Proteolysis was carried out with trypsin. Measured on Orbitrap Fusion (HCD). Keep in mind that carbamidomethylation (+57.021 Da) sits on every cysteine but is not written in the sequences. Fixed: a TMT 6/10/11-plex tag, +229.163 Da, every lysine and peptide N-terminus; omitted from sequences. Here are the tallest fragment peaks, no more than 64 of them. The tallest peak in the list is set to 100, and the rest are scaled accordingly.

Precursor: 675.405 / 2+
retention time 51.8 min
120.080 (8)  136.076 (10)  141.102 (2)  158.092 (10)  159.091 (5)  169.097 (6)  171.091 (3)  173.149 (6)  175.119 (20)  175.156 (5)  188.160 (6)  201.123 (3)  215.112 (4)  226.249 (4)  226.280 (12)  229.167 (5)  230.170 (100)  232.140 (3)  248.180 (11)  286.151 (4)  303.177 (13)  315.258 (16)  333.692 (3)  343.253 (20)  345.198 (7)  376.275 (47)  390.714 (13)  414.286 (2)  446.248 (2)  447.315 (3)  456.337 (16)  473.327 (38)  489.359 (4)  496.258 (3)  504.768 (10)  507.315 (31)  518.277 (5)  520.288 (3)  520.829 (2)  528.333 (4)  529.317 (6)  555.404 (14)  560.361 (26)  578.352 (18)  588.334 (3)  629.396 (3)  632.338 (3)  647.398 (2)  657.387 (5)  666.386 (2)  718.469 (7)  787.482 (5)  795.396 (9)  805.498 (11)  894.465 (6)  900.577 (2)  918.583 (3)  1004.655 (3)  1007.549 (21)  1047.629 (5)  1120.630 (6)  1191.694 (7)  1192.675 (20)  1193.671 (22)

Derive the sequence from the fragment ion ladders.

From precursor m/z 675.405 and charge 2+, the neutral mass comes to 1348.795 Da.

Series: y; read from: C-terminus; start: water plus a proton (19.018):
y1 175.119: +156.101 = R
y2 232.140: +57.021 = G
y3 303.177: +71.037 = A
y? 632.338: +329.161 = a stretch that the mass alone does not identify
y? 795.396: +163.058 = Y
y? 894.465: +99.069 = V
y? 1007.549: +113.084 = L/I
Step from the final y ion to the whole peptide (MH+): 342.25 = L/I with the terminal +229.16

We read the b series from the N-terminus, starting from a proton (1.007):
b1 343.253: +342.246 = L/I with the terminal +229.16
b2 456.337: +113.084 = L/I
b3 555.404: +99.067 = V
b4 718.469: +163.065 = Y
b5 805.498: +87.029 = S
b6 918.583: +113.085 = L/I
b7 1047.629: +129.046 = E
What remains between the final b ion and the whole peptide (MH+, less water)? 284.16 = maybe Q + R; order not shown

Spectrum assigned to ILVYSLEAGR (calc. 1348.792 Da). The steps do not tell L from I, so the letters chosen there are not shown by the ladders.

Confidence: 0.99
Ion assignments:
  136.076 imm. Y
  158.092 y1-NH3
  175.119 y1
  215.112 y2-NH3
  230.170 cleaved tag
  232.140 y2
  286.151 y3-NH3
  303.177 y3
  315.258 a1
  343.253 b1
  456.337 b2
  555.404 b3
  632.338 y6
  718.469 b4
  787.482 b5-H2O
  795.396 y7
  805.498 b5
  894.465 y8
  900.577 b6-H2O
  918.583 b6
  1007.549 y9
  1047.629 b7